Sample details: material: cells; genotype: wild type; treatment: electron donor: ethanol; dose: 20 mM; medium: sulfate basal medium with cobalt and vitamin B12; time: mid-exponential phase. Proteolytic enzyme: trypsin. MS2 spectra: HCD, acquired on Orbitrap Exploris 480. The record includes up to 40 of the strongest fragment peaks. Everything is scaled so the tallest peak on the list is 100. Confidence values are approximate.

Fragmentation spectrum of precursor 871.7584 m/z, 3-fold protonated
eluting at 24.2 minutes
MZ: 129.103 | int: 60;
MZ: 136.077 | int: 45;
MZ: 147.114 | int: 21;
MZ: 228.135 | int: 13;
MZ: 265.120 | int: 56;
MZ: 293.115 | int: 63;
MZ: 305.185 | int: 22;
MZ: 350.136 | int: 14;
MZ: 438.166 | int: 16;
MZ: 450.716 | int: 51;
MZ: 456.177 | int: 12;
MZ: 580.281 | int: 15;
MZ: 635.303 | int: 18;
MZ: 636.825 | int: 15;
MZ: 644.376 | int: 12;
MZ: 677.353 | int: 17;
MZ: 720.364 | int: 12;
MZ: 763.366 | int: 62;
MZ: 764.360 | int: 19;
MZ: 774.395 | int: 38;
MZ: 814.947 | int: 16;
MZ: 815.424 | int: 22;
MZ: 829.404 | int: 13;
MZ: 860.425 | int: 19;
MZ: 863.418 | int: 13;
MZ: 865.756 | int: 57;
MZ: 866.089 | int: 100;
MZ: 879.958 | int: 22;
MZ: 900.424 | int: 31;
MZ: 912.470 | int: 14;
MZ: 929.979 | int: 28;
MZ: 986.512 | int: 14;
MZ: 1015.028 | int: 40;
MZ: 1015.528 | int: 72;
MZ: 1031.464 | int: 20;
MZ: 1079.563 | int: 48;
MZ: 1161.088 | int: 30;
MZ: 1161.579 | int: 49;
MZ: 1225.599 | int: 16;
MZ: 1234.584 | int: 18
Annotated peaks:
mz,ion
147.114,y1
305.185,y3
635.303,y7
763.366,y9
900.424,y10
450.716,y10^2+
1031.464,y11
580.281,y12^2+
636.825,y13^2+
929.979,y18^2+
986.512,y19^2+
1015.028,y20^2+
1079.563,y21^2+
1161.088,y22^2+
774.395,y22^3+
293.115,b2
456.177,b3
129.103,y1-18
438.166,b3-18
265.120,a2
865.756,p-18^3+
866.089,p-17^3+
350.136,YEG internal
136.077,Y immonium
1015.528,y20^2+ isotope
First choice: EYYEGLTEKVEIKMHGAASGDSAK
Probability: 0.99
Not ruled out: -
Modified residues: none | Formula: C113H177N29O40S | Theoretical neutral mass: 2612.2428 Da | Precursor mass error: +4.0 ppm | Explained intensity: 78% | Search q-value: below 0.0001 | Protein match: sulfate adenylyltransferase (sat, A0A4P6HMC6) | Residues: 407-430 | Observed mass: 2612.253 Da | Order not shown by the fragments: E1-Y2, T7-E11, G16-A17, A18-D21, S22-A23